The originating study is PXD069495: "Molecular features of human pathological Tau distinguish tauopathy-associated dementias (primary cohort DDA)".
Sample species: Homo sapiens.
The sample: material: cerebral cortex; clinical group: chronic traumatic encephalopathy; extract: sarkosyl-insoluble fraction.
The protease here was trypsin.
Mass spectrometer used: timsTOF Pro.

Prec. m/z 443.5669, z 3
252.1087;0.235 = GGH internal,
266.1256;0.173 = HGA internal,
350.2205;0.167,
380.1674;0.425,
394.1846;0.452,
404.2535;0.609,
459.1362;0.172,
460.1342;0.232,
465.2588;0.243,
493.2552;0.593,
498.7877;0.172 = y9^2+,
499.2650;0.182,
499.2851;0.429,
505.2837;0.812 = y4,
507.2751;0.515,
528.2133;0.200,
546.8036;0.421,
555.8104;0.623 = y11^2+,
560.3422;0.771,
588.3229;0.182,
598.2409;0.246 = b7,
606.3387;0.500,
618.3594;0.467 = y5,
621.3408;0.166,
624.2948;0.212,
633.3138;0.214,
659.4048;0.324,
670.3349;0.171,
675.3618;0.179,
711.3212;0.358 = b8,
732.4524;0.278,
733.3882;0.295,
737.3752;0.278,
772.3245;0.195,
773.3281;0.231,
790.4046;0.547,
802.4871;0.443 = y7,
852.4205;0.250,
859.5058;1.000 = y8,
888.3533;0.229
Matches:
1. SMGGHGALIC[Propionamide]ALK [very high, 99%]
Modified residues: propionamide on C10; Chemical formula: C56H97N17O16S2; Mass error: +3.6 ppm; Bonds covered: 7 of 12; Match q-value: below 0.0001; Measured neutral mass: 1327.679 Da; Specificity: one end was not made by the enzyme; Order taken from the database: S1-M2, C10-K13